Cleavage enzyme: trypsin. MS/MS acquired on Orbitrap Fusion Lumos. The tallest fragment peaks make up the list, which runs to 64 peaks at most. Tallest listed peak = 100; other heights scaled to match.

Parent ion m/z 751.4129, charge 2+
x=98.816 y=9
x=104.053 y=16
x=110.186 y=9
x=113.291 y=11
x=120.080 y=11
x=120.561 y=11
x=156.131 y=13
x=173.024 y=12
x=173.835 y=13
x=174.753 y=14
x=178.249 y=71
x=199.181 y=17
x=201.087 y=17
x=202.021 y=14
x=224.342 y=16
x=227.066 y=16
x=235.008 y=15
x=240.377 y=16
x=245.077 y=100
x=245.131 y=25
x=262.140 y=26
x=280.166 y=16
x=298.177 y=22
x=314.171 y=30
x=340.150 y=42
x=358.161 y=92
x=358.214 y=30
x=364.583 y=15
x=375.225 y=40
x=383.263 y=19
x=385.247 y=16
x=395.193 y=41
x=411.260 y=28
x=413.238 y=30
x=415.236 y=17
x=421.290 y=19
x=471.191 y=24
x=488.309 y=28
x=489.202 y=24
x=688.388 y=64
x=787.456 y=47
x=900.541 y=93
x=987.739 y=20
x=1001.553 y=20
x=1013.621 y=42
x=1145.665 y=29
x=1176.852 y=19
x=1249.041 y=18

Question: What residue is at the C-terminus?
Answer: K = lysine.

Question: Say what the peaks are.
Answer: 262.14: y2, 375.23: y3, 488.31: y4, 688.39: y6, 787.46: y7, 900.54: y8, 1013.62: y9, 245.08: b2, 358.16: b3, 489.20: b4, 227.07: b2-H2O, 340.15: b3-H2O, 471.19: b4-H2O, 201.09: int AE, 245.13: int LM, 314.17: int AEL, 358.21: int LMI, 413.24: int LVAE, 104.05: imm M

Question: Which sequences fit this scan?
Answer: EDLMILVAELIDK
Confidence in the match: almost certain

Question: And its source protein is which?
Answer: Serine hydroxymethyltransferase (glyA, A0A0T7ANI8), residues 384 to 396.

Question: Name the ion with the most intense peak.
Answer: Assignment for m/z 245.077: b2, i.e. the first 2 residues (ED), charge 1+.